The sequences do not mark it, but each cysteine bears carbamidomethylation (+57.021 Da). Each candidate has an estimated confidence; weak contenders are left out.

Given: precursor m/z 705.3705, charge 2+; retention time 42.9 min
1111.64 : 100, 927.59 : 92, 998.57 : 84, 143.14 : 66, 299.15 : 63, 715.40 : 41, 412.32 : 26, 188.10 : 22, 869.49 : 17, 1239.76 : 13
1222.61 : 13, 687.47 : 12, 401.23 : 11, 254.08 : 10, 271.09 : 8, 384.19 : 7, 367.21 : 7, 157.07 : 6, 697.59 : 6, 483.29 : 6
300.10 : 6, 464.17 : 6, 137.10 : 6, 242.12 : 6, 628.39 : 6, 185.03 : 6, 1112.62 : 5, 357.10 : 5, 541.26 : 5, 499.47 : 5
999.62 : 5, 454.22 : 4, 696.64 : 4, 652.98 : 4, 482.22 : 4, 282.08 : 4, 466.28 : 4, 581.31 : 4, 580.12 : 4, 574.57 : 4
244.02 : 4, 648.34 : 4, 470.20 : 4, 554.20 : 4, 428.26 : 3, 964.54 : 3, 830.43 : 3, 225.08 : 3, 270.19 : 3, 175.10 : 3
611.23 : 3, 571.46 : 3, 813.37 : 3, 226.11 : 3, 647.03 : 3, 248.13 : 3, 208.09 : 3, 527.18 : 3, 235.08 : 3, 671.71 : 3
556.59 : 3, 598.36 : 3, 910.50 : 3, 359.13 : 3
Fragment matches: 270.19 is y2, 357.10 is y3, 470.20 is y4, 869.49 is y8, 185.03 is b2, 428.26 is b4, 541.26 is b5, 137.10 is y1-H2O, 964.54 is y9-H2O, 157.07 is a2
Match: IAENLGDVQISDK[Label:13C(6)15N(2)] [fairly confident]; else IANELGDVQISDK[Label:13C(6)15N(2)] [doubtful]
Molecular formula: C53[13C]6H100N14[15N]2O23
Monoisotopic mass: 1408.7289 Da
Error: -1.8 ppm
Matched intensity: 7%
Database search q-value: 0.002
From protein: Mitochondrial disaggregase (CLPB, Q9H078)
Organism: Homo sapiens
Residues whose order the peaks leave open: I1-A2, E3-N4, G6-Q9, D12-K13

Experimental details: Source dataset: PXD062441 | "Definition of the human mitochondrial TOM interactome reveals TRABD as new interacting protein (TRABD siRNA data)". The sample derives from Homo sapiens. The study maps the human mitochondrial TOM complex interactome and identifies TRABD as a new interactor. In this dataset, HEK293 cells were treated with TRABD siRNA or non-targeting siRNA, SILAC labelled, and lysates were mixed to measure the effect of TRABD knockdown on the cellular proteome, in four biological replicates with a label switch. Protease: trypsin. Acquisition details: instrument Orbitrap Ascend, fragmentation HCD. The fragment scans are low resolution (about ±0.5 m/z).